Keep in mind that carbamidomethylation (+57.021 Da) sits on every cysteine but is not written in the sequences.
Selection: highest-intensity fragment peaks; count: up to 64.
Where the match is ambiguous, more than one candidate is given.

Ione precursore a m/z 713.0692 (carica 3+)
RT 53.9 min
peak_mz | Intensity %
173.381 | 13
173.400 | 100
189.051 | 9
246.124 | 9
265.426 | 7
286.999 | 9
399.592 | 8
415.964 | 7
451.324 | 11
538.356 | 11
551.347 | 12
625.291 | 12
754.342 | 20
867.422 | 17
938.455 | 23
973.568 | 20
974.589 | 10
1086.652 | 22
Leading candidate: LPQVLPLPDLIAIQ(deam)TDSFR
Confidence: 0.90
Molecular formula: C99H161N23O29
Intensity explained: 39%
Cleavages seen: 7 of 18
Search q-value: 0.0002
Order not fixed by the main ion series: L1-L5, P6-D9, T15-R19
Assignments:
* 625.291 = y5
* 754.342 = y6
* 867.422 = y7
* 938.455 = y8
* 551.347 = b5
* 973.568 = b9
* 1086.652 = b10

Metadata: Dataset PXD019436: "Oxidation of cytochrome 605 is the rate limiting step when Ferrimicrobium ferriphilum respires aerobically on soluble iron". The material is from Ferrimicrobium acidiphilum DSM 19497. The sample: run type: fraction series; strain: DSM 19497; material: cells; fraction: basic reverse phase fraction 03. Protease: trypsin. Instrument used: Orbitrap Fusion. Fragmentation used: HCD.